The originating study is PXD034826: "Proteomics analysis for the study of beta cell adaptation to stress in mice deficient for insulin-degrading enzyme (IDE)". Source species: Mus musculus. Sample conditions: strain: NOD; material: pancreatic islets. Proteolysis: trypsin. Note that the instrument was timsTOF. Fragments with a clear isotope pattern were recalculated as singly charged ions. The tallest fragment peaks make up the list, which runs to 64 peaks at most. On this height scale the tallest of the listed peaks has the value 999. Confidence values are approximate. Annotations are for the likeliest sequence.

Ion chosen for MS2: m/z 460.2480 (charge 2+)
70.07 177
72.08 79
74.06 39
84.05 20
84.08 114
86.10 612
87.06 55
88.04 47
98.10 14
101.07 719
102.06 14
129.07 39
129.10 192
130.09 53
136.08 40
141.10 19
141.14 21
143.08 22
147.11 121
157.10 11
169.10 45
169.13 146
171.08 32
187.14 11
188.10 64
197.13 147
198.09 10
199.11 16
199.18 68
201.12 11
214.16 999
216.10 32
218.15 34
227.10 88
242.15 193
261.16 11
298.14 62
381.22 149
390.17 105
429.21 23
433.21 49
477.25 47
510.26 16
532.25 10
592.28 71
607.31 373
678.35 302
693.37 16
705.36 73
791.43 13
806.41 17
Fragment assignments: y(1) +K = 147.11, y(2) +A = 218.15, y(3) +Y = 381.22, y(4) +E = 510.26, y(5) +P = 607.31, y(6) +A = 678.35, y(7) +L = 791.43, b(1) +[+57.0215]-A = 129.07, b(2) +L = 242.15, y(1)-H2O = 129.10, y(1)-NH3 = 130.09, y(2)-NH3 = 201.12, a(1) = 101.07, a(2) = 214.16, int(AP-CO) = 141.10, int(AP) = 169.10, int(PE-CO) = 199.11, int(PE) = 227.10, int(APE) = 298.14, int(PEY) = 390.17, imm. P = 70.07, imm. E-H2O = 84.05, imm. K-NH3 = 84.08, imm. L/I = 86.10, imm. E = 102.06, imm. Y = 136.08
Top hit: [+57.0215]-ALAPEYAK (prob. 85%); else other (prob. 15%)
PTMs: carbamidomethylation on the N-terminus
Molecular formula: C42H66N10O13
Theoretical neutral mass: 918.4811 Da
Mass error: +0.4 ppm
Share of listed intensity explained: 80%
Bond coverage: 7 of 7
Measured neutral mass: 918.481 Da